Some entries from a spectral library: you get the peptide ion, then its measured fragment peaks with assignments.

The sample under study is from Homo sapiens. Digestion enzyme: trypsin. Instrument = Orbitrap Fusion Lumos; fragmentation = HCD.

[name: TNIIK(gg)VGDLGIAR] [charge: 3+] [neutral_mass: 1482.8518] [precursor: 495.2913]
M/Z | INTENSITY | annotation
----- | ----- | -----
201.123 | 1000 | 
182.081 | 897 | 
178.212 | 566 | 
229.118 | 556 | 
165.054 | 539 | 
136.075 | 524 | 
183.149 | 463 | 
701.396 | 428 | y7
473.796 | 415 | 
487.793 | 409 | 
974.577 | 349 | 
216.098 | 330 | b2
800.461 | 328 | y8
523.332 | 322 | 
764.445 | 279 | 
416.263 | 272 | y4
863.510 | 262 | 
537.329 | 244 | 
431.250 | 222 | 
218.149 | 220 | 
1073.642 | 195 | 
129.102 | 185 | 
529.342 | 184 | y5
593.338 | 156 | 
592.345 | 156 | 
333.179 | 152 | 
217.081 | 150 | 
281.151 | 147 | 
546.824 | 141 | 
211.144 | 138 | 
1044.583 | 135 | 
804.471 | 120 | 
861.496 | 114 | 
329.182 | 113 | b3
399.237 | 111 | y4-NH3
615.306 | 111 | 
189.087 | 110 | 
129.065 | 109 | 
177.102 | 107 | 
644.373 | 107 | y6
Reliability: 99%